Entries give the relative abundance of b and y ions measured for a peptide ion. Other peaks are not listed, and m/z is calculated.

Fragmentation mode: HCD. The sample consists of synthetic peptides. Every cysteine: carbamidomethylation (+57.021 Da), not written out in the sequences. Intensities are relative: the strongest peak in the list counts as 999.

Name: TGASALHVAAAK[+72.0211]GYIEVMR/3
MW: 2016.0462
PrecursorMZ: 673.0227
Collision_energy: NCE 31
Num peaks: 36
159.0764 623 b2
175.1190 341 y1
203.1176 37 y3²⁺
230.1135 163 b3
306.1594 135 y2
319.6665 8 b7²⁺
324.1809 43 y5²⁺
404.7192 52 b9²⁺
405.2278 90 y3
440.2378 59 b10²⁺
501.2667 21 b6
534.2704 597 y4
604.3251 46 b13²⁺
605.3184 34 y10²⁺
638.3256 133 b7
647.3545 477 y5
737.3940 184 b8
758.9007 30 y13²⁺
808.4312 125 b9
810.4178 191 y6
815.4427 14 y14²⁺
856.4543 41 b17²⁺
867.4393 999 y7
879.4683 153 b10
894.4773 101 y16²⁺
929.9958 69 y17²⁺
950.5054 224 b11
958.5065 62 y18²⁺
1067.5554 139 y8
1138.5925 150 y9
1150.6215 20 b12
1207.6429 30 b13
1209.6296 77 y10
1280.6667 110 y11
1379.7351 19 y12
1629.8782 16 y14

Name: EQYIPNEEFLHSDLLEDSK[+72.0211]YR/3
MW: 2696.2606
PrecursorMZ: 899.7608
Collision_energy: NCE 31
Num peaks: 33
175.1190 244 y1
258.1085 464 b2
338.1823 56 y2
421.1718 239 b3
534.2559 61 b4
538.2984 34 y3
548.2877 59 y8²⁺
625.3304 211 y4
717.8466 26 y11²⁺
740.3574 128 y5
744.3437 21 b12²⁺
745.3515 2 b6
774.3887 28 y12²⁺
847.9229 23 y13²⁺
869.4000 147 y6
912.4442 27 y14²⁺
976.9655 75 y15²⁺
979.4625 13 b16²⁺
982.4840 92 y7
1033.9869 48 y16²⁺
1080.4921 6 b18²⁺
1082.5133 999 y17²⁺
1095.5681 53 y8
1139.0553 53 y18²⁺
1210.5950 90 y9
1220.5870 77 y19²⁺
1263.5892 13 b10
1297.6271 198 y10
1400.6481 9 b11
1434.6859 168 y11
1547.7700 49 y12
1694.8384 29 y13
1823.8810 3 y14

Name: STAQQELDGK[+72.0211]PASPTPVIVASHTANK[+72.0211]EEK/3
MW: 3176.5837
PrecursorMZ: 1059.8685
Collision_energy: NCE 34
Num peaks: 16
189.0870 304 b2
516.2413 325 b5
645.2839 266 b6
797.9254 564 y14²⁺
891.4418 482 y7
896.9756 272 y16²⁺
940.4916 218 y17²⁺
996.5178 612 b19²⁺
1024.5366 999 y19²⁺
1028.5007 399 y8
1115.5327 459 y9
1186.5698 678 y10
1285.6383 610 y11
1398.7223 285 y12
1594.8435 580 y14
1792.9440 278 y16

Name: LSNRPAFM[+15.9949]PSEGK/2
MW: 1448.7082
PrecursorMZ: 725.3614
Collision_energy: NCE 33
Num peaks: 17
147.1128 286 y1
204.1343 977 y2
315.1663 363 b3
333.1768 190 y3
393.7165 116 b7²⁺
420.2089 94 y4
467.2342 273 b8²⁺
471.2674 519 b4
517.2617 994 y5
664.2971 116 y6
668.8193 113 y12²⁺
786.4257 503 b7
933.4611 999 b8
979.4553 221 y9
1117.5459 106 b10
1246.5885 321 b11
1303.6100 173 b12